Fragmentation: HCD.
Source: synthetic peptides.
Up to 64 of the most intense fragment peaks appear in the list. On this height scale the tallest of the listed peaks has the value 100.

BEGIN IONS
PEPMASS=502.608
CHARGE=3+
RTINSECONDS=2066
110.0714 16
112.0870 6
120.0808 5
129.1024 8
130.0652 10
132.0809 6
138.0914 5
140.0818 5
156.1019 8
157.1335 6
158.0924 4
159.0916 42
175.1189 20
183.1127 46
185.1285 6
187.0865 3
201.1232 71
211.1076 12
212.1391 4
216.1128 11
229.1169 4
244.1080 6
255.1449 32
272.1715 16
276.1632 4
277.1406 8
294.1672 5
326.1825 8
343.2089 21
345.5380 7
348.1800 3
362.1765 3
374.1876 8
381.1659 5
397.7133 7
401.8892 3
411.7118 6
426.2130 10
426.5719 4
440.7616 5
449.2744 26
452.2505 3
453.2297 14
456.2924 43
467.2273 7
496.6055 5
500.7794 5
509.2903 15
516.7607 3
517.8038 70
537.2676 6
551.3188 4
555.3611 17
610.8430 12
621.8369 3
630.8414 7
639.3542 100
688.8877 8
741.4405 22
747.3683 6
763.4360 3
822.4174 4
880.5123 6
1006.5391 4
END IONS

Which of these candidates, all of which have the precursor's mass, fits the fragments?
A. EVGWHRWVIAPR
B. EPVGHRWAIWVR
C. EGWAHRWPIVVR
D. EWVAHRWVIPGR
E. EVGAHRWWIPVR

EVGWHRWVIAPR, option A. Ion types: b and y; matched: 12 for A, 2 for B, 2 for C, 2 for D and 5 for E.

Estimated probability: 0.99
What each peak is:
mz,ion
175.12,y1
272.17,y2
343.21,y3
456.29,y4
555.36,y5
741.44,y6
449.27,y7^2+
517.80,y8^2+
610.84,y9^2+
639.35,y10^2+
426.57,y10^3+
688.89,y11^2+
229.12,b2
158.09,y1-NH3
255.14,y2-NH3
326.18,y3-NH3
880.51,y7-NH3
440.76,y7-NH3^2+
509.29,y8-NH3^2+
630.84,y10-NH3^2+
211.11,b2-H2O
747.37,b6-H2O
374.19,b6-H2O^2+
467.23,b7-H2O^2+
516.76,b8-H2O^2+
201.12,a2
496.61,precursor-H2O^3+
157.13,internal-IA-CO
185.13,internal-IA
216.11,internal-GW-CO
244.11,internal-GW
294.17,internal-HR
381.17,internal-GWH
537.27,internal-GWHR
110.07,immonium H
112.09,immonium R-NH3
159.09,immonium W